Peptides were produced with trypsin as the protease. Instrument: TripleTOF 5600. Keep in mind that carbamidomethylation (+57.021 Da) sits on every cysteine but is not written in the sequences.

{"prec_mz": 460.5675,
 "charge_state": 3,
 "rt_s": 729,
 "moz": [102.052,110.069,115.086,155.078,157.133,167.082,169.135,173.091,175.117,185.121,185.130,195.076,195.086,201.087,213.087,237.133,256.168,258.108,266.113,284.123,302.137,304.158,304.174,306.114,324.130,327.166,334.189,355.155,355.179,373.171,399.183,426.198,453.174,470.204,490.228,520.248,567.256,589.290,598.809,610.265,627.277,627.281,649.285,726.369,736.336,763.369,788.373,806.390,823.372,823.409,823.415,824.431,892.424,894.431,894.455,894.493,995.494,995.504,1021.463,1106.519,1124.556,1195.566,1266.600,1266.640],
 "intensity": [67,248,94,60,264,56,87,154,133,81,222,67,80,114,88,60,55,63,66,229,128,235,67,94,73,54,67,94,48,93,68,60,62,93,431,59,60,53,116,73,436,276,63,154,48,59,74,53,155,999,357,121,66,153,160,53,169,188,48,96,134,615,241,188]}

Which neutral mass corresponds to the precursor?
1378.681 Da, from (m/z − 1.00728) × 3.

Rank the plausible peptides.
IAAETAPVHGEER
Conf.: 99%
Runners-up: none

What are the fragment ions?
mz,ion
823.409,y7+
1195.566,y11+
490.228,y4+
627.281,y5+
157.133,a2+
110.069,immonium H
1266.600,y12+
304.158,y2+
185.130,b2+
995.494,y9+
173.091,int. TA
894.431,y8+
175.117,y1+
201.087,int. AE
1106.519,y10-H2O+
373.171,int. AAET
195.086,int. HG
324.130,int. HGE
610.265,y5-NH3+
399.183,int. ETAP
453.174,int. HGEE
237.133,int. VH
520.248,int. PVHGE
256.168,b3+
589.290,y11-H2O++
806.390,y7-NH3+

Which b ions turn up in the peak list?
b2 and b3.

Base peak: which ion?
m/z 823.409 represents y7+, namely the last 7 residues (PVHGEER), charge 1+.